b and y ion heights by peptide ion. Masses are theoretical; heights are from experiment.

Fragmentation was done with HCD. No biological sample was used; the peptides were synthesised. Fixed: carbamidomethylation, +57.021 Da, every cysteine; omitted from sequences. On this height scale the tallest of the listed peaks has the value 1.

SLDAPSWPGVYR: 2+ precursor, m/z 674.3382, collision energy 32
1147.553(0.220) <y10>
1032.526(0.140) <y9>
961.489(1.000) <y8>
864.436(0.170) <y7>
777.404(0.110) <y6>
591.325(0.520) <y5>
516.767(0.030) <y9(2+)>
494.272(0.030) <y4>
481.248(0.190) <y8(2+)>
389.206(0.030) <y6(2+)>
387.187(0.060) <b4>
338.182(0.050) <y2>
316.150(0.550) <b3>
201.123(0.250) <b2>
175.119(0.110) <y1>

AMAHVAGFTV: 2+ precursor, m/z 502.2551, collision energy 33
886.424(0.150) <b9>
801.425(0.020) <y8>
785.376(0.740) <b8>
638.308(0.880) <b7>
581.286(0.420) <b6>
510.249(0.900) <b5>
443.716(0.070) <b9(2+)>
411.181(0.780) <b4>
393.192(0.020) <b8(2+)>
274.122(0.020) <b3>
219.134(1.000) <y2>
203.085(0.140) <b2>
118.086(0.900) <y1>
110.071(0.200) <imm H>

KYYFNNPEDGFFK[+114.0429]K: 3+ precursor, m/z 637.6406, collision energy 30
1228.527(0.040) <b10>
1171.505(0.030) <b9>
1081.531(0.250) <y8>
1056.479(0.030) <b8>
984.479(0.180) <y7>
927.436(0.020) <b7>
855.436(1.000) <y6>
830.383(0.740) <b6>
740.409(0.540) <y5>
716.340(0.200) <b5>
683.388(0.200) <y4>
602.297(0.170) <b4>
598.291(0.020) <y9(2+)>
541.269(0.670) <y8(2+)>
536.319(0.420) <y3>
464.222(0.040) <b7(2+)>
455.229(0.180) <b3>
415.695(0.090) <b6(2+)>
389.251(0.330) <y2>
370.708(0.020) <y5(2+)>
358.674(0.030) <b5(2+)>
342.197(0.030) <y4(2+)>
292.166(0.090) <b2>
147.113(0.140) <y1>

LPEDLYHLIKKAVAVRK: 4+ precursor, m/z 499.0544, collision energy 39
1125.783(0.130) <y10>
981.504(0.090) <b8>
899.615(0.290) <y8>
892.033(0.220) <y15(2+)>
868.420(0.130) <b7>
827.512(0.350) <y14(2+)>
771.520(0.500) <y7>
769.998(0.150) <y13(2+)>
713.456(0.230) <y12(2+)>
643.425(1.000) <y6>
631.925(0.250) <y11(2+)>
627.375(0.150) <y16(3+)>
595.024(0.060) <y15(3+)>
572.388(0.470) <y5>
563.395(0.220) <y10(2+)>
552.010(0.080) <y14(3+)>
513.668(0.100) <y13(3+)>
506.853(0.090) <y9(2+)>
475.973(0.040) <y12(3+)>
473.319(0.720) <y4>
455.214(0.140) <b4>
450.311(0.220) <y8(2+)>
434.714(0.100) <b7(2+)>
421.619(0.130) <y11(3+)>
402.282(0.100) <y3>
386.264(0.200) <y7(2+)>
322.216(0.070) <y6(2+)>
303.214(0.050) <y2>
286.698(0.090) <y5(2+)>
237.163(0.040) <y4(2+)>
211.144(0.190) <b2>
147.113(0.620) <y1>

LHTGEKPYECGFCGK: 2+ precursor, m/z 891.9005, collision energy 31
1579.667(0.040) <b13>
1532.651(0.420) <y13>
1431.603(0.240) <y12>
1419.636(0.090) <b12>
1374.582(0.050) <y11>
1272.568(0.060) <b11>
1245.539(0.190) <y10>
1215.546(0.040) <b10>
1117.444(0.920) <y9>
1055.516(0.080) <b9>
1020.391(0.050) <y8>
857.328(0.110) <y7>
835.359(0.400) <y14(2+)>
818.848(0.040) <b14(2+)>
766.829(0.410) <y13(2+)>
728.285(0.200) <y6>
716.305(0.020) <y12(2+)>
666.357(0.250) <b6>
636.788(0.030) <b11(2+)>
623.273(0.050) <y10(2+)>
568.255(0.140) <y5>
538.262(0.220) <b5>
511.233(0.080) <y4>
409.219(0.040) <b4>
364.165(0.360) <y3>
352.198(0.290) <b3>
251.150(1.000) <b2>
204.134(0.130) <y2>
147.113(0.030) <y1>

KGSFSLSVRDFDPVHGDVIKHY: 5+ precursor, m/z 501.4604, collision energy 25
831.436(0.024) <y7>
768.396(0.035) <b14(2+)>
744.380(0.047) <y19(3+)>
718.862(0.094) <b13(2+)>
695.357(0.094) <y18(3+)>
670.336(0.706) <b12(2+)>
666.346(0.129) <y17(3+)>
648.659(0.024) <b18(3+)>
628.651(0.424) <y16(3+)>
620.340(0.035) <b6>
615.636(0.106) <b17(3+)>
612.822(0.024) <b11(2+)>
599.641(0.047) <y15(3+)>
582.812(0.165) <y10(2+)>
577.293(0.071) <b16(3+)>
566.618(0.012) <y14(3+)>
560.319(0.012) <y4>
558.286(0.012) <b15(3+)>
539.288(0.047) <b10(2+)>
534.285(0.047) <y9(2+)>
507.256(0.177) <b5>
484.751(0.659) <y8(2+)>
479.577(0.035) <b13(3+)>
476.242(0.012) <y12(3+)>
447.235(0.047) <y3>
420.224(0.059) <b4>
388.877(1.000) <y10(3+)>
330.197(0.118) <y5(2+)>
323.503(0.094) <y8(3+)>
319.140(0.082) <y2>
186.124(0.012) <b2>
182.081(0.353) <y1>

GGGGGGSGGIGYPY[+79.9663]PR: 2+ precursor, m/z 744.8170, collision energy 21
1217.462(0.130) <b14>
1203.519(0.060) <y11>
1146.498(0.100) <y10>
1059.466(0.240) <y9>
1002.444(0.120) <y8>
945.423(0.100) <y7>
877.380(0.460) <b12>
832.339(0.800) <y6>
775.317(0.230) <y5>
716.306(0.030) <y15(2+)>
714.317(0.120) <b11>
687.796(0.130) <y14(2+)>
659.285(0.050) <y13(2+)>
657.295(0.280) <b10>
630.774(0.110) <y12(2+)>
612.254(1.000) <y4>
602.263(0.020) <y11(2+)>
544.211(0.020) <b9>
515.201(0.020) <y3>
487.190(0.020) <b8>
430.168(0.060) <b7>
343.136(0.030) <b6>
286.115(0.030) <b5>
272.172(0.180) <y2>

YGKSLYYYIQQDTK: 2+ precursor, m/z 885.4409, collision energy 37
1221.579(0.170) <y9>
1151.577(0.170) <b9>
1058.515(0.390) <y8>
1038.493(0.230) <b8>
895.452(0.410) <y7>
875.430(0.290) <b7>
732.389(0.530) <y6>
712.366(0.240) <b6>
619.305(0.550) <y5>
491.246(0.500) <y4>
363.187(0.390) <y3>
349.187(0.130) <b3>
248.160(1.000) <y2>
221.092(0.120) <b2>
147.113(0.560) <y1>

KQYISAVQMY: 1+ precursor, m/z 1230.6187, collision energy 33
1049.545(0.270) <b9>
918.504(0.510) <b8>
790.446(1.000) <b7>
691.377(0.720) <b6>
620.340(0.200) <b5>
533.308(0.630) <b4>
441.180(0.060) <y3>
420.224(0.340) <b3>
257.161(0.190) <b2>
182.081(0.110) <y1>

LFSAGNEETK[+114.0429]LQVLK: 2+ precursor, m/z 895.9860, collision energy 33
1530.812(0.530) <y13>
1443.780(0.310) <y12>
1372.743(0.910) <y11>
1315.722(0.380) <y10>
1304.648(0.070) <b11>
1201.679(0.640) <y9>
1072.636(0.830) <y8>
943.594(0.910) <y7>
848.378(0.070) <b8>
842.546(0.490) <y6>
839.444(0.210) <y14(2+)>
766.391(0.160) <b13(2+)>
765.910(0.310) <y13(2+)>
722.394(0.250) <y12(2+)>
719.336(0.080) <b7>
686.875(0.210) <y11(2+)>
658.364(0.070) <y10(2+)>
600.408(0.800) <y5>
487.324(0.600) <y4>
359.265(0.530) <y3>
348.192(0.640) <b3>
261.160(1.000) <b2>
260.197(0.880) <y2>
147.113(0.590) <y1>

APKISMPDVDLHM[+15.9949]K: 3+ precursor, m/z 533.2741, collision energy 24
970.466(0.308) <y8>
873.413(0.154) <y7>
840.428(0.461) <b8>
758.387(0.231) <y6>
715.363(0.385) <y12(2+)>
659.318(0.539) <y5>
651.315(0.231) <y11(2+)>
628.349(0.615) <b6>
594.773(0.231) <y10(2+)>
551.257(0.077) <y9(2+)>
544.291(0.154) <y4>
497.308(0.077) <b5>
485.737(1.000) <y8(2+)>
431.207(0.154) <y3>
420.718(0.154) <b8(2+)>
410.276(0.077) <b4>
379.697(0.461) <y6(2+)>
330.163(0.231) <y5(2+)>
297.192(0.077) <b3>
294.148(0.154) <y2>
272.649(0.154) <y4(2+)>
169.097(0.154) <b2>
147.113(0.077) <y1>

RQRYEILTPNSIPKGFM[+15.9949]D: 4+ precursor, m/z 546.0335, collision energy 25
910.434(0.020) <y8>
823.402(0.010) <y7>
736.404(0.170) <b12(2+)>
710.318(0.970) <y6>
683.363(0.020) <b17(3+)>
679.862(1.000) <b11(2+)>
636.346(0.350) <b10(2+)>
634.351(0.040) <b16(3+)>
561.268(0.010) <y10(2+)>
530.799(0.370) <b8(2+)>
480.275(0.050) <b7(2+)>
453.577(0.170) <b11(3+)>
424.567(0.030) <b10(3+)>
367.191(0.010) <b5(2+)>
355.663(0.150) <y6(2+)>
281.080(0.020) <y2>
134.045(0.070) <y1>

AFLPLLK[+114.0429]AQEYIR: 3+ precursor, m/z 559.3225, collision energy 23
802.962(0.010) <y12(2+)>
779.405(0.020) <y6>
729.427(0.270) <y11(2+)>
708.367(0.020) <y5>
672.885(1.000) <y10(2+)>
655.418(0.010) <b6>
624.359(0.020) <y9(2+)>
580.309(0.020) <y4>
567.817(0.020) <y8(2+)>
511.275(0.020) <y7(2+)>
451.266(0.010) <y3>
332.197(0.110) <b3>
219.113(0.230) <b2>